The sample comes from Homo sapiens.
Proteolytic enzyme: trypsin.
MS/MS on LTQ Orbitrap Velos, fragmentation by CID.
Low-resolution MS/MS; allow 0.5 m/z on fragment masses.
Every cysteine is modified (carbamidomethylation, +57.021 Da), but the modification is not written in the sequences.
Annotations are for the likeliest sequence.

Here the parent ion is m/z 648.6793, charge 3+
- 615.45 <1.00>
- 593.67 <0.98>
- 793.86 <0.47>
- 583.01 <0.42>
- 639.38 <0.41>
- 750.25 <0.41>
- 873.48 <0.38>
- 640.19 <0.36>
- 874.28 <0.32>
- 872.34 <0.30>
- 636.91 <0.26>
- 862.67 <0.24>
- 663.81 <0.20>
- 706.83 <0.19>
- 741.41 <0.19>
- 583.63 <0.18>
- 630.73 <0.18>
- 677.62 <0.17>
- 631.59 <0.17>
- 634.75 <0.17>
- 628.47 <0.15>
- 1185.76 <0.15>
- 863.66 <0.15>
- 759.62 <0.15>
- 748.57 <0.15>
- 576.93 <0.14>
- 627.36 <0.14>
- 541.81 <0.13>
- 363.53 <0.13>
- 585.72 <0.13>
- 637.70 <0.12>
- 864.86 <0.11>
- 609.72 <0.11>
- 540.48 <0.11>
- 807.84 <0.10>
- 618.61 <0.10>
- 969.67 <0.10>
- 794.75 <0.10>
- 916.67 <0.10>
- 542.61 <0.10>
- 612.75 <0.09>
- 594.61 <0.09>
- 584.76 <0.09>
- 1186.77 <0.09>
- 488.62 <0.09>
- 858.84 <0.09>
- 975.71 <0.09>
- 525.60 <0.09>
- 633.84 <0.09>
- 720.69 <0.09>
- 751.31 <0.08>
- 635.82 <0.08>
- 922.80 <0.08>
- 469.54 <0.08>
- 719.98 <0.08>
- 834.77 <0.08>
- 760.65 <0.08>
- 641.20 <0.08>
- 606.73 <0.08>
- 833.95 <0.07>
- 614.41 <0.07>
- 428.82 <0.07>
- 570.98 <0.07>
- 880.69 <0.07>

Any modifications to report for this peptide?
Yes, a heavy SILAC label on K19.

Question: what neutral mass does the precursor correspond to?
Mass (neutral) 1943.016 Da, computed as (m/z − 1.00728) × 3.

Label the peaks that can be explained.
469.54: y5
540.48: y6
677.62: y7
748.57: y8
862.67: y9
975.71: y10
488.62: y10²⁺
1185.76: y12
593.67: y12²⁺
706.83: y14²⁺
750.25: y15²⁺
793.86: y16²⁺
873.48: y17²⁺
583.01: y17³⁺
615.45: y18³⁺
759.62: b7
969.67: b9
634.75: b12²⁺
628.47: b6-H2O
760.65: b7+i
863.66: y9+i
1186.77: y12+i

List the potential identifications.
TPCSSLLPLLNAHAATSGK[Label:13C(6)] [0.99]

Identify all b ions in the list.
b7, b9 and b12.

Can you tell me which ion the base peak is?
At m/z 615.45 the ion is y18³⁺, which denotes the last 18 residues (PCSSLLPLLNAHAATSGK), charge 3+.